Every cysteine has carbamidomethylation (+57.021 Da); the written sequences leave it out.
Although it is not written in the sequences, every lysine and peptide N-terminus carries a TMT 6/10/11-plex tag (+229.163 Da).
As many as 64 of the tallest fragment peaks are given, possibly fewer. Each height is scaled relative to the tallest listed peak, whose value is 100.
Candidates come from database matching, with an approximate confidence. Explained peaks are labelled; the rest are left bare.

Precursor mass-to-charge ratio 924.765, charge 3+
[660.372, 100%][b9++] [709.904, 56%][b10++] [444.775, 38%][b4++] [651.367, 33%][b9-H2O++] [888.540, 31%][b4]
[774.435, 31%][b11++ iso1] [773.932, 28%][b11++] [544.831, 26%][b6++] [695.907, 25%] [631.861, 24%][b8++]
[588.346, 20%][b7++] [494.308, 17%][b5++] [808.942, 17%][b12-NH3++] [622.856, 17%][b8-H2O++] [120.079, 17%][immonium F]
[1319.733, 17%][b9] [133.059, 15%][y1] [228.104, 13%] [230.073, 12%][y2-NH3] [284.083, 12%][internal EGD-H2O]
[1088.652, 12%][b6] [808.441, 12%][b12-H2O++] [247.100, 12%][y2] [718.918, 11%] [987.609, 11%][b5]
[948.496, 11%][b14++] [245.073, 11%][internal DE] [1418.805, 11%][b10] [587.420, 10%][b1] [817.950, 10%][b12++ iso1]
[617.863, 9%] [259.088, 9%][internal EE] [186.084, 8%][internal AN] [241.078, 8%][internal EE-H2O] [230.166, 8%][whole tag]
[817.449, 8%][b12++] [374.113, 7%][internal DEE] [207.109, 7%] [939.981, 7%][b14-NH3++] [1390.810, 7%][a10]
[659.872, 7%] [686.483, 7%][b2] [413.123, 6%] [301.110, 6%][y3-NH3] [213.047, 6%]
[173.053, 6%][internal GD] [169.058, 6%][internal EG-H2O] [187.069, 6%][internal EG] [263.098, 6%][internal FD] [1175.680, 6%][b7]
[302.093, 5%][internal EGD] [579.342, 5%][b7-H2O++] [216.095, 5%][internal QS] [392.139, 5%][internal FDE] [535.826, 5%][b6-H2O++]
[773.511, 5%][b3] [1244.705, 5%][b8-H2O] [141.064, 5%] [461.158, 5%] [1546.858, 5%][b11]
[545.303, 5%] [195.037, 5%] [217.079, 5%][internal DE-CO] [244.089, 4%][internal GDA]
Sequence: KVSDVTSSGVQSFDEEEGDANN
Match confidence: 0.99
Alternatives: none close
Modifications: only the fixed ones
Calculated monoisotopic mass: 2771.3139 Da
Share of listed intensity explained: 88%
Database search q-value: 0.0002
Precursor neutral mass: 2771.273 Da

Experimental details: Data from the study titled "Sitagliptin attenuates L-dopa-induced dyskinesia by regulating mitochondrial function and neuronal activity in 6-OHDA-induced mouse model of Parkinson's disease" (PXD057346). Source species: Mus musculus. Conditions of this sample: run type: fraction series; material: striatum; mixed conditions: vehicle + L-dopa and sitagliptin + L-dopa; fraction: fraction 05. Proteins were cut into peptides with trypsin. Run on Orbitrap Exploris 240, fragmented with HCD.